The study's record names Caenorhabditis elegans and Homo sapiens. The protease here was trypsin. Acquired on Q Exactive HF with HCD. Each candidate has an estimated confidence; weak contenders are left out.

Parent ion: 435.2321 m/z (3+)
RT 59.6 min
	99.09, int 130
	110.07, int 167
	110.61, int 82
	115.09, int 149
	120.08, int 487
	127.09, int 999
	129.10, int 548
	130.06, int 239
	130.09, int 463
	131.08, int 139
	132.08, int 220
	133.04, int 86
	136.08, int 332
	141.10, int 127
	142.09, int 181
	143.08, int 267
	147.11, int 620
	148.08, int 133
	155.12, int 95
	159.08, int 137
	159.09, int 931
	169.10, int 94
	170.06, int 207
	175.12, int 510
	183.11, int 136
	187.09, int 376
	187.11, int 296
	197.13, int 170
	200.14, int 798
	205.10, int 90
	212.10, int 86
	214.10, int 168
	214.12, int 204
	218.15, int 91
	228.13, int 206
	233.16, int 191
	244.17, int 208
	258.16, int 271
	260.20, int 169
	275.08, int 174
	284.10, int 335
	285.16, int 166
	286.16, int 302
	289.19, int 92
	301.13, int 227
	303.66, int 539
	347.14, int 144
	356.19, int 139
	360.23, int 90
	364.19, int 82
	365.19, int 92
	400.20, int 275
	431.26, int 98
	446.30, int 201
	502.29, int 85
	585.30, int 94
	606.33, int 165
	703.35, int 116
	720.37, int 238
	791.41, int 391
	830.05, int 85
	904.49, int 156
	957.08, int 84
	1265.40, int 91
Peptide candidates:
1) VWNLANC(cam)K(cm)LK (moderate, 75%)
Measured neutral mass: 1302.674 Da
Ion assignments:
- y1-H2O, 129.10
- y1-NH3, 130.09
- imm C(cam), 133.04
- y1, 147.11
- imm W, 159.09
- a2, 258.16
- y2, 260.20
- b2, 286.16
- b3, 400.20
- y3, 446.30
- y4, 606.33
- y5-NH3, 703.35
- y5, 720.37
- y6, 791.41
- y7, 904.49